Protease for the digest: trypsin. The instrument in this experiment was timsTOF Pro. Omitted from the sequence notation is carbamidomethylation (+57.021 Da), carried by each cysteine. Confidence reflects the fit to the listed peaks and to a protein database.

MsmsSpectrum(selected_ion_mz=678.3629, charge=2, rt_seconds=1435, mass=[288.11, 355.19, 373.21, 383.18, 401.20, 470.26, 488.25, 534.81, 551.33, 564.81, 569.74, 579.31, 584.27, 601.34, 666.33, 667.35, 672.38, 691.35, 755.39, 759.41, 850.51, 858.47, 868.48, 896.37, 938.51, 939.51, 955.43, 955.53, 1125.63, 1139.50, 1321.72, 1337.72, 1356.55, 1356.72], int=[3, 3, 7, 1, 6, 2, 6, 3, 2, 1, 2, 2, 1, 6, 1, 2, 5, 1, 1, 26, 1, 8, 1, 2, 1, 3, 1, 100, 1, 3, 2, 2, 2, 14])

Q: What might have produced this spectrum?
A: ETGLPVSAINAQR
Chance of being right: 0.99

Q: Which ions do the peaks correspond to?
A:
488.25 → y4
601.34 → y5
672.38 → y6
759.41 → y7
858.47 → y8
955.53 → y9
534.81 → y10^2
1125.63 → y11
288.11 → b3
401.20 → b4
755.39 → b8
868.48 → b9
938.51 → y9-NH3
383.18 → b4-H2O
579.31 → b6-H2O
666.33 → b7-H2O
373.21 → a4

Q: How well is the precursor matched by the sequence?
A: Error -6.8 ppm vs. calculated m/z 678.3675.

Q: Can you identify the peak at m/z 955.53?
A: m/z 955.53 is identified as y9, representing the last 9 residues (PVSAINAQR), charge 1+.

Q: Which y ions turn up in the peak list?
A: y4, y5, y6, y7, y8, y9, y10 and y11.

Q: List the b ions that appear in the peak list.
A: b3, b4, b8 and b9.